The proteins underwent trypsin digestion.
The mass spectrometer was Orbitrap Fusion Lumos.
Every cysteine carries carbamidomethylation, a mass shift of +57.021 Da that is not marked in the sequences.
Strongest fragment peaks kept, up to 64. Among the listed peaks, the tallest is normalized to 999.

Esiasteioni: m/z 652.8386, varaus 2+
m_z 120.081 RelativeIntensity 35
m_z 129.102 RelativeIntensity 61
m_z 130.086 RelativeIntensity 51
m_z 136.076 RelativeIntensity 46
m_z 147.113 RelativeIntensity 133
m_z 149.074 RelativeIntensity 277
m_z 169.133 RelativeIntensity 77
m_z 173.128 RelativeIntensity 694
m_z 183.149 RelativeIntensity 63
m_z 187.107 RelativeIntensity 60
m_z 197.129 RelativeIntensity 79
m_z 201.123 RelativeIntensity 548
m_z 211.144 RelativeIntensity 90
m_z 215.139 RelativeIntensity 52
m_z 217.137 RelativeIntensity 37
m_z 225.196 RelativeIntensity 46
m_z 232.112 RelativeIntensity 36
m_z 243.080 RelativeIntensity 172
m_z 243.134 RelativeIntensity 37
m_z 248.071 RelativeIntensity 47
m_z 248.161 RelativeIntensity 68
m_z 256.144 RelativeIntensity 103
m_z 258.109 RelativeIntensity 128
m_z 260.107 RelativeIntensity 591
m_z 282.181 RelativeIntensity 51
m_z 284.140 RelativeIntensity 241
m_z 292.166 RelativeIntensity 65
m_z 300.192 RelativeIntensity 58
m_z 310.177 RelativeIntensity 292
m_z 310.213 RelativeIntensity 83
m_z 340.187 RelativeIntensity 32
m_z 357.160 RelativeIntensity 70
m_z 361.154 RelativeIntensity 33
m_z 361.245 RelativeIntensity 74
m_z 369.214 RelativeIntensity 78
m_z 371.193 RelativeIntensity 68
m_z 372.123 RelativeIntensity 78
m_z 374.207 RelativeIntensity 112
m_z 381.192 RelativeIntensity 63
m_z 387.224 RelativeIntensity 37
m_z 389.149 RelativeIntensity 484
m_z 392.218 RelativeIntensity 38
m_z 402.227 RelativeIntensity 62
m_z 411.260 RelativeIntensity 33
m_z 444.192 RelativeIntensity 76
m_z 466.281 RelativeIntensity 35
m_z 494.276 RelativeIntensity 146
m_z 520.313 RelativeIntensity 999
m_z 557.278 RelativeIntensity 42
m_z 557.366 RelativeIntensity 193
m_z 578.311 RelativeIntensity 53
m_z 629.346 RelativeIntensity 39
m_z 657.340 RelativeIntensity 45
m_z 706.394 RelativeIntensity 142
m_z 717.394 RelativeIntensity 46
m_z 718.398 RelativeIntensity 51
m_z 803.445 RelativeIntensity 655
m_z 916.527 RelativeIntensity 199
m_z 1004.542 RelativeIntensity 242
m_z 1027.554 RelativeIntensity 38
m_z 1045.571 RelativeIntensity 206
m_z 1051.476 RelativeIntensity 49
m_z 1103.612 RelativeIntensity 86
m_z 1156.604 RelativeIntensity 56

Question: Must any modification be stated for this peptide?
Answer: None to report.

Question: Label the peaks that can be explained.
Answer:
y1-H2O 129.102
y1-NH3 130.086
immonium Y 136.076
y1 147.113
internal-LP-CO 183.149
internal-LP 211.144
internal-EL-CO 215.139
a2 232.112
b2-NH3 243.080
internal-EL 243.134
internal-PW-CO 256.144
internal-QE 258.109
b2 260.107
internal-PW 284.140
y2-H2O 292.166
y2 310.177
internal-ELP 340.187
a3 361.154
internal-QEL 371.193
b3-NH3 372.123
internal-PIY 374.207
internal-PWP 381.192
b3 389.149
y6²⁺ 402.227
internal-LPWP 494.276
y4 520.313
y9-H2O²⁺ 578.311
internal-PWPIY 657.340
y5 706.394
y6 803.445
y7 916.527
y8-H2O 1027.554
y8 1045.571
y9-NH3 1156.604

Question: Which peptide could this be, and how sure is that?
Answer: MQELPWPIYK - very strong

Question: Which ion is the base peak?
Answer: The ion y4 gives the peak at m/z 520.313; it corresponds to the last 4 residues (PIYK), charge 1+.

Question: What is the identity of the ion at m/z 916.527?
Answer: The peak at m/z 916.527 is y7: the last 7 residues (LPWPIYK), charge 1+.

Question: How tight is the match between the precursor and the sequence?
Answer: -0.6 ppm, based on a calculated m/z of 652.8390.